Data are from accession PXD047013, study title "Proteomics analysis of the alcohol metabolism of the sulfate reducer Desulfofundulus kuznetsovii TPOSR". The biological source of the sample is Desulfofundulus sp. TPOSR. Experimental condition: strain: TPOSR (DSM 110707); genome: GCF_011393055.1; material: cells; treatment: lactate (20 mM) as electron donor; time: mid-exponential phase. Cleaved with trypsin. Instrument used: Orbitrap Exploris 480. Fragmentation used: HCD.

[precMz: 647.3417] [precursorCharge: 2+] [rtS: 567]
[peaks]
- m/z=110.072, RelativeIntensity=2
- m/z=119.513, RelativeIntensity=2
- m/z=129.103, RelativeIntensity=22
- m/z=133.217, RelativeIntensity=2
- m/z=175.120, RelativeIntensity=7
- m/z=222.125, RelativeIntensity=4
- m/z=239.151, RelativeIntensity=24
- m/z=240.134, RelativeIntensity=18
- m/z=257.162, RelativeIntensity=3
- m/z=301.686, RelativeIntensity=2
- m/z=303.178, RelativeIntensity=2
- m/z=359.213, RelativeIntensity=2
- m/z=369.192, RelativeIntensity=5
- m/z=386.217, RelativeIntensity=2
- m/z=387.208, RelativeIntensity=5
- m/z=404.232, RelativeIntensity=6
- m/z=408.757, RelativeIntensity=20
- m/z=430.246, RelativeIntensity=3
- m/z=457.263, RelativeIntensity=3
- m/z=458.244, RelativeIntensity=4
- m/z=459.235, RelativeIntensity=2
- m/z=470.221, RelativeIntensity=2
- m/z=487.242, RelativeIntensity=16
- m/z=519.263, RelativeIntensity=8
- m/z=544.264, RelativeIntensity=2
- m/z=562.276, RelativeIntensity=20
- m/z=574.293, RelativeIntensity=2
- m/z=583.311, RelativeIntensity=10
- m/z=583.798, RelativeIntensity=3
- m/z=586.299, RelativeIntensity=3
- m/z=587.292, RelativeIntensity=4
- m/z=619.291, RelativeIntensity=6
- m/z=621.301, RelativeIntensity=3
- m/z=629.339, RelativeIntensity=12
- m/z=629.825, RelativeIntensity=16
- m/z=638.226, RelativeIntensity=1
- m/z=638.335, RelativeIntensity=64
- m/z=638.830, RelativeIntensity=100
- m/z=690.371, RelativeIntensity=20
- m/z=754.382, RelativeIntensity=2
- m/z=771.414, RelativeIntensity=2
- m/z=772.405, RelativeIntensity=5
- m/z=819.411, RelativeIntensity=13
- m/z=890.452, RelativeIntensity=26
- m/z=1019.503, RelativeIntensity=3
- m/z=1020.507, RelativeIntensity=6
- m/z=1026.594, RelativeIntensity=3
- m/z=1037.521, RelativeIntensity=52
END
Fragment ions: y1+ 175.120, b2-H2O+ 239.151, b2-NH3+ 240.134, b2+ 257.162, y2+ 303.178, b3-H2O+ 386.217, b3-NH3+ 387.208, b3+ 404.232, b4-NH3+ 458.244, y3-H2O+ 487.242, y8++ 519.263, y4-H2O+ 544.264, y4+ 562.276, y9++ 583.311, b5-H2O+ 586.299, precursor-H2O++ 638.335, precursor-NH3++ 638.830, y5+ 690.371, b7-H2O+ 771.414, b7-NH3+ 772.405, y6+ 819.411, y7+ 890.452, y8-H2O+ 1019.503, y8+ 1037.521
Sequences that fit:
- QKFAEKGW[+15.9949]QR (confidence 75%)
Neutral mass: 1292.669 Da